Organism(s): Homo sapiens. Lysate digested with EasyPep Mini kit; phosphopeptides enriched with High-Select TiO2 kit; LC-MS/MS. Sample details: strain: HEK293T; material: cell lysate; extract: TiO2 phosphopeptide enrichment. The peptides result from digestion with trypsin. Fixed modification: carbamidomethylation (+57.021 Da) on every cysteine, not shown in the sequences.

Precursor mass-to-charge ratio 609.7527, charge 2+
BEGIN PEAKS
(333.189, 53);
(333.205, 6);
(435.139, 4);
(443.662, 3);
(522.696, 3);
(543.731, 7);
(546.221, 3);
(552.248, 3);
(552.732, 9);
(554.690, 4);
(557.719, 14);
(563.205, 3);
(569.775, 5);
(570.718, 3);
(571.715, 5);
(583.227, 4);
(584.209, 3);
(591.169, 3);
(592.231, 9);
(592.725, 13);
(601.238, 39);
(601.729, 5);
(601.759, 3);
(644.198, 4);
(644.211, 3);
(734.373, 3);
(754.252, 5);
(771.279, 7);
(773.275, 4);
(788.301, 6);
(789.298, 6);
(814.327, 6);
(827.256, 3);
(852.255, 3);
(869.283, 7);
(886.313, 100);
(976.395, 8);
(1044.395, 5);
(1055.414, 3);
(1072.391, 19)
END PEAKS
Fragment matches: y2 +WK 333.189; y6 976.395; y7²⁺ +Q 552.732; b5 771.279; b6 +D 886.313; b6²⁺ 443.662; b7 +W 1072.391; y7-H2O²⁺ 543.731; b5-NH3 754.252; b6-NH3 869.283; b6-NH3²⁺ 435.139; a7 1044.395; prec-NH3²⁺ 601.238; int. Y[Phospho]RED 644.211
Hits:
  NQY[Phospho]REDWK, very high, 99%
Molecular formula: C50H72N15O19P
Explained intensity: 68%
Bond coverage: 5 of 7
From protein: DNA topoisomerase 1 (TOP1, P11387)
Position in protein: 459-466
Taxon: Homo sapiens
Residues the ladder does not order: Y3-E5